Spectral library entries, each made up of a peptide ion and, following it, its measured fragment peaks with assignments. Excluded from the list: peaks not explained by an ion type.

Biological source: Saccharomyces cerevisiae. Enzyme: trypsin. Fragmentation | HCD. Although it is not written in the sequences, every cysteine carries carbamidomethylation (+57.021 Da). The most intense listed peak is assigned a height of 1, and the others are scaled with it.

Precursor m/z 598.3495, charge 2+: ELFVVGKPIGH
86.097,0.399 Imm-L/I
110.072,0.070 Imm-H
120.081,1.000 Imm-F
156.078,0.097 y1
213.100,0.087 y2
215.141,0.257 a2
243.136,0.223 b2
354.217,0.055 y7²⁺
372.195,0.076 b3-H2O
390.206,0.192 b3
423.238,0.301 y4
477.286,0.095 y9²⁺
608.357,0.263 y6
707.425,0.316 y7
806.494,0.136 y8
953.562,0.084 y9
How sure: very high, 99%

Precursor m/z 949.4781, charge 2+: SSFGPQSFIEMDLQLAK
120.081,0.565 Imm-F
129.103,0.114 y1-H2O
130.087,0.159 y1-NH3
147.114,0.289 y1
201.125,0.244 y2-NH3
283.143,0.125 GPQ internal
331.237,0.138 y3
379.166,0.124 b4
459.297,0.126 y4
687.410,0.201 y6
751.889,0.217 y13-NH3²⁺
760.403,0.460 y13²⁺
818.449,0.213 y7
947.499,1.000 y8
1060.575,0.565 y9
1207.647,0.403 y10
1294.676,0.501 y11
How sure: very high, 99%